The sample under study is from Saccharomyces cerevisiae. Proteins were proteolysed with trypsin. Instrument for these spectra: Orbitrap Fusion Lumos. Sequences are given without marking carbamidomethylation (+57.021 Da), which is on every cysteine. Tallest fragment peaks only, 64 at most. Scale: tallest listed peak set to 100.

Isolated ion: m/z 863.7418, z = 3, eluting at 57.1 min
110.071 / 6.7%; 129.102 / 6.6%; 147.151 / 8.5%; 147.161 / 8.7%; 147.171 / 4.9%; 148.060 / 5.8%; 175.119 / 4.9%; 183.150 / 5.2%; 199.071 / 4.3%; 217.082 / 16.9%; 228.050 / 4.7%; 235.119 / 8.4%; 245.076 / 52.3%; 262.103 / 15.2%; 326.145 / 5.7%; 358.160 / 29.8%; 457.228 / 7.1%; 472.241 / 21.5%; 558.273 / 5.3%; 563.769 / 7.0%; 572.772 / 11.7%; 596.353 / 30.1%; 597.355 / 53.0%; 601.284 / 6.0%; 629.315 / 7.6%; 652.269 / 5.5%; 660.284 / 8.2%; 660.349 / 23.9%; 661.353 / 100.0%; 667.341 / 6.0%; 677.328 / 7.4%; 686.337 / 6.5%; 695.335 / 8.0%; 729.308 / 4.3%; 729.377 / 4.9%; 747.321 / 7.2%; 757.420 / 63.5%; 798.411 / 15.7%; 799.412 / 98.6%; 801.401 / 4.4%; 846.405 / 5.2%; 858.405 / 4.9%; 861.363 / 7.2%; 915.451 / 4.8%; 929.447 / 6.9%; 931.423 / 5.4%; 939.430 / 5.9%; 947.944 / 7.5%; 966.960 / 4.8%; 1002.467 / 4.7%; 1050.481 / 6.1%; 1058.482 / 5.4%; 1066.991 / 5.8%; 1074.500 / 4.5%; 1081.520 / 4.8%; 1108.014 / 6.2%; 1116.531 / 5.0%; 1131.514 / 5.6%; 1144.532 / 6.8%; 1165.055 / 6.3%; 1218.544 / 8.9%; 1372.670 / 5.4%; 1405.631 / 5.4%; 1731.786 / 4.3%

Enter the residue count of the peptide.
Number of residues: 23.

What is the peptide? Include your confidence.
1) DELVTHPHSQLNSGSEEKEPLNE | very strong

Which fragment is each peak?
148.06: y1+, 262.10: y2+, 472.24: y4+, 601.28: y5+, 729.38: y6+, 1074.50: y9+, 1131.51: y10+, 1218.54: y11+, 947.94: y17++, 1066.99: y19++, 1116.53: y20++, 245.08: b2+, 358.16: b3+, 457.23: b4+, 558.27: b5+, 695.34: b6+, 929.45: b8+, 1144.53: b10+, 572.77: b10++, 629.32: b11++, 686.34: b12++, 1731.79: b16+, 1108.01: b20++, 939.43: y17-NH3++, 1058.48: y19-NH3++, 677.33: b6-H2O+, 563.77: b10-H2O++, 1050.48: b19-H2O++, 217.08: a2+, 667.34: a6+, 110.07: imm(H)